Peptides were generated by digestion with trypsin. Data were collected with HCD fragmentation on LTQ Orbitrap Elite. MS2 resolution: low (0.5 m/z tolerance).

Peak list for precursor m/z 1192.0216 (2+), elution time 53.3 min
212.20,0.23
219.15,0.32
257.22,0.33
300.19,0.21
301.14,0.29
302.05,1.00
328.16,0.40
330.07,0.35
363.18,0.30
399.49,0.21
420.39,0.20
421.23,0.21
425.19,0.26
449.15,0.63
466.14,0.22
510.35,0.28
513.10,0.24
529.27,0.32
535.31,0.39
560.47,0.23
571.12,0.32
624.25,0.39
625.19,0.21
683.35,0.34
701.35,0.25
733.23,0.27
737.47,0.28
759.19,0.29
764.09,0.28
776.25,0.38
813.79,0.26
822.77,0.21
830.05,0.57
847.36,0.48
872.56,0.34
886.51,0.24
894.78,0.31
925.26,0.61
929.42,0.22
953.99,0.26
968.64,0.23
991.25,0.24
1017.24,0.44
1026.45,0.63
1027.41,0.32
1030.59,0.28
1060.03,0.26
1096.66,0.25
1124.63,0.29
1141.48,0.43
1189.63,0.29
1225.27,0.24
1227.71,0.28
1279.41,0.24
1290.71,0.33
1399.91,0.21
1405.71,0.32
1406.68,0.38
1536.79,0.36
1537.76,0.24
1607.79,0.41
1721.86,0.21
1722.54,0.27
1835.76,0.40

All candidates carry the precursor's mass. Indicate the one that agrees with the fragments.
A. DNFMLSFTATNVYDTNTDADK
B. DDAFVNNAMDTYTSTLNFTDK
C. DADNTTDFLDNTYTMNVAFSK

B fits best. b and y ion matches: 4 for A, 17 for B and 3 for C.

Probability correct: 0.99
Assignments: b3+ at 302.05; y3+ at 363.18; a4+ at 421.23; b4+ at 449.15; y4+ at 510.35; y5+ at 624.25; y5+ isotope at 625.19; y6+ at 737.47; b7-NH3+ at 759.19; b7+ at 776.25; b8+ at 847.36; y8+ at 925.26; y9+ at 1026.45; y9+ isotope at 1027.41; y10+ at 1189.63; y11+ at 1290.71; y12+ at 1405.71; y13+ at 1536.79; y13+ isotope at 1537.76; y14+ at 1607.79; y15+ at 1721.86; y16+ at 1835.76